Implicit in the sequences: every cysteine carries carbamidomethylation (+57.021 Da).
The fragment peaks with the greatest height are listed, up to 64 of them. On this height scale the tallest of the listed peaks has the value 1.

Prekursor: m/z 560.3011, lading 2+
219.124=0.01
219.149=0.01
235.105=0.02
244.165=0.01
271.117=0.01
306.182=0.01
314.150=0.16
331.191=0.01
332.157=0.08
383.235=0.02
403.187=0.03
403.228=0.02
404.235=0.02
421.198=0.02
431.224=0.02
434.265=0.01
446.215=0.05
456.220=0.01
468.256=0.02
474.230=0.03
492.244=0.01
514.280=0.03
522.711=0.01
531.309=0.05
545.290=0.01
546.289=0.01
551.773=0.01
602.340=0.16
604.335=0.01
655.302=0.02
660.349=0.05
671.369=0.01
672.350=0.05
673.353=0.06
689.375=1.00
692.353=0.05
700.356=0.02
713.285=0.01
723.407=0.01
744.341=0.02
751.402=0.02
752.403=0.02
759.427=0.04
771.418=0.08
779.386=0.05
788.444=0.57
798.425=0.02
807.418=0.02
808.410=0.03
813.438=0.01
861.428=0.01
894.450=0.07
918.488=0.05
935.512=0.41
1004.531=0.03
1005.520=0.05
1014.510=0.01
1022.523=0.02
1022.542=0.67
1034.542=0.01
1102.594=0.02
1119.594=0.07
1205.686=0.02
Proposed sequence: PSFVSAMRPK
Confidence: 99%
Molecular formula: C50H82N14O13S | Calculated mass: 1118.5906 Da | Error: -2.7 ppm | Cleavages seen: 7 of 9 | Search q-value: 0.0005 | From protein: Carboxylesterase 1D (Ces1d, Q8VCT4) | Observed mass: 1118.588 Da
Assignments:
mz,ion
244.165,y2+
531.309,y4+
602.340,y5+
689.375,y6+
788.444,y7+
935.512,y8+
468.256,y8++
1022.542,y9+
332.157,b3+
431.224,b4+
383.235,y3-NH3+
514.280,y4-NH3+
671.369,y6-H2O+
672.350,y6-NH3+
771.418,y7-NH3+
918.488,y8-NH3+
1004.531,y9-H2O+
1005.520,y9-NH3+
314.150,b3-H2O+
1119.594,prec+
235.105,SF internal
446.215,SAMR internal

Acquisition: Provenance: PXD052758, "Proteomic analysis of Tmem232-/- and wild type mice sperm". The sample is from Mus musculus. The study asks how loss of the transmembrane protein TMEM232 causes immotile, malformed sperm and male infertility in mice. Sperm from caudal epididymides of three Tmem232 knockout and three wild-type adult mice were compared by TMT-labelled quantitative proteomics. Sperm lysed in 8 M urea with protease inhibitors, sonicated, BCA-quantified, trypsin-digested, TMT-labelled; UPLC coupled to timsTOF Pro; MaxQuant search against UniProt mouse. Protease used: trypsin. The experiment used timsTOF Pro as its mass spectrometer. Note that fragments of known charge are reported as if singly charged.